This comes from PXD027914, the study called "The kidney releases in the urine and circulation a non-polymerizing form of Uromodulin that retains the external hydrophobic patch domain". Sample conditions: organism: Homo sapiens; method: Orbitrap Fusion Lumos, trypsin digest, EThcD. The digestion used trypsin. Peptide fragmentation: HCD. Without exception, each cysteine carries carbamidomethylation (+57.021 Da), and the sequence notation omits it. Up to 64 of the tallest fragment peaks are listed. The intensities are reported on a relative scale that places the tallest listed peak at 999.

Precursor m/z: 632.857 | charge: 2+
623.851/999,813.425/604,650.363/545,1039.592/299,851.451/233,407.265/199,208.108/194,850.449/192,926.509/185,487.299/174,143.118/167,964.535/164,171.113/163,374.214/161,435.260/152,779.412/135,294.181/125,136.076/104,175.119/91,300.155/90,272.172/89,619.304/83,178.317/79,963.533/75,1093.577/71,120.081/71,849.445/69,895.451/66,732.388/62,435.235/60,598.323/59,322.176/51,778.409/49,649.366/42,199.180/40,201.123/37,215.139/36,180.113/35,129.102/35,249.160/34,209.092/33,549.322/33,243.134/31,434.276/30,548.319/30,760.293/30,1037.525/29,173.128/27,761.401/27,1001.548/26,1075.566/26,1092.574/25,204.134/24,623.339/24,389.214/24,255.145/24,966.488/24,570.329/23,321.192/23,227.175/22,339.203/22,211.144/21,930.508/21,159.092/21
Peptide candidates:
1. QPLLYYIGAAR: 0.75
2. QPLLYYLGAAR: 0.25
These differ only by I and L, which have the same mass.
Measured neutral mass: 1263.699 Da
Matched peaks under the best match:
| m/z | ion |
|---|---|
| 136.076 | immonium Y |
| 175.119 | y1 |
| 199.180 | internal LL-CO |
| 208.108 | b2-H2O |
| 209.092 | b2-NH3 |
| 211.144 | internal PL |
| 227.175 | internal LL |
| 321.192 | b3-H2O |
| 322.176 | b3-NH3 |
| 339.203 | b3 |
| 374.214 | y4 |
| 434.276 | b4-H2O |
| 435.260 | b4-NH3 |
| 487.299 | y5 |
| 598.323 | b5-NH3 |
| 623.851 | precursor-H2O++ |
| 650.363 | y6 |
| 778.409 | b6 |
| 813.425 | y7 |
| 926.509 | y8 |
| 930.508 | b8-H2O |
| 1001.548 | b9-H2O |
| 1039.592 | y9 |
Probably co-isolated: GLELAETIYPR (2+, m/z 631.34): b2 171.113, y2 272.172, b3 300.155, y3 435.235, y4 548.319, y5 649.366, y7 849.445